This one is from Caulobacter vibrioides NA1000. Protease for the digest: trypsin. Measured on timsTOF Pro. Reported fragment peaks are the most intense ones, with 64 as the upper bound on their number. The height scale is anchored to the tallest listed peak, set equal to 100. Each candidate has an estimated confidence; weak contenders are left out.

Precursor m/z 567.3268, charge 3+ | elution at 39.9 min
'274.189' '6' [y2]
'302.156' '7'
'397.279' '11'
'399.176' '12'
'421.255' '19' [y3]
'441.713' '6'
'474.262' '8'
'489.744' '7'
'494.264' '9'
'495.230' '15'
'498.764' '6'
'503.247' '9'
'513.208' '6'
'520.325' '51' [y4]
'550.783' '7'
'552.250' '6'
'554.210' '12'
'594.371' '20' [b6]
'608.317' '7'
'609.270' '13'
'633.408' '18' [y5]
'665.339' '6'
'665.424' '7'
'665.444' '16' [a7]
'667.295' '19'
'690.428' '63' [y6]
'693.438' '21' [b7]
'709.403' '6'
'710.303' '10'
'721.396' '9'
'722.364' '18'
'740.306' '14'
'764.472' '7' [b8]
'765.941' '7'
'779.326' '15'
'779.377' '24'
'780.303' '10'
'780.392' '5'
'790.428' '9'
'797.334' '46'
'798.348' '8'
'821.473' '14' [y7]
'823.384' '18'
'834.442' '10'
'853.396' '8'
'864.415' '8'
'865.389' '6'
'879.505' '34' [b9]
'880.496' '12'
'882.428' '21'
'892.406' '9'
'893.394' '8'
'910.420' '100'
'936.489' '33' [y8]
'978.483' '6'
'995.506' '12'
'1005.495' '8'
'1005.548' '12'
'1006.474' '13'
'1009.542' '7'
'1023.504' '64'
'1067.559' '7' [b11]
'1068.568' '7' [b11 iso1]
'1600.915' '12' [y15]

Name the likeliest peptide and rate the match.
1. VAVRPAVADMGIVFVR - 99%

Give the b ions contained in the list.
b6, b7, b8, b9 and b11.

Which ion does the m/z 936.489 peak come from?
Peak m/z 936.489 -> y8: the last 8 residues (DMGIVFVR), charge 1+.